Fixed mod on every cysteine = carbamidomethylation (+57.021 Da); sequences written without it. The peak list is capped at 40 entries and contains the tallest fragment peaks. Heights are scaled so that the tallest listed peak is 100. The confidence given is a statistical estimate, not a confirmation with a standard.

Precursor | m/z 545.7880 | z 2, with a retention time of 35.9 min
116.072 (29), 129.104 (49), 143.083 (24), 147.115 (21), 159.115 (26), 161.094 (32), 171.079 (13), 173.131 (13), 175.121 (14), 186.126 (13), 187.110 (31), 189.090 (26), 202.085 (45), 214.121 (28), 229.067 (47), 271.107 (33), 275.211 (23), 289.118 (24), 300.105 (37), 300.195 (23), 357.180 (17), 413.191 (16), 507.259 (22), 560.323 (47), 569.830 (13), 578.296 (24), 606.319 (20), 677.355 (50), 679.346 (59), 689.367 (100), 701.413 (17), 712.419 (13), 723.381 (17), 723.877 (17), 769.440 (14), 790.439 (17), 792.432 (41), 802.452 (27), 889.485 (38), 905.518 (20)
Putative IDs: {"SNSIESAINR": "99%"}
PTMs: none
Precursor mass error: +18.3 ppm
Cleavages seen: 5 of 9
Protein match: Peptidoglycan binding domain protein (BN424_mp0035, A0A1Z5AWZ2)
Location: 337-346
Precursor neutral mass: 1089.561 Da
Residues the ladder does not order: S1-N2, S6-N9
Fragment annotation:
  175.121 y(1)
  202.085 b(2)
  271.107 b(3)-H2O
  289.118 b(3)
  560.323 y(5)
  689.367 y(6)
  802.452 y(7)
  889.485 y(8)

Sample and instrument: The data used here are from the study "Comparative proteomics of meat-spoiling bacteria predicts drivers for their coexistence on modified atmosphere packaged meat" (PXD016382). The proteins had been digested by trypsin. Acquired on Q Exactive HF-X with HCD.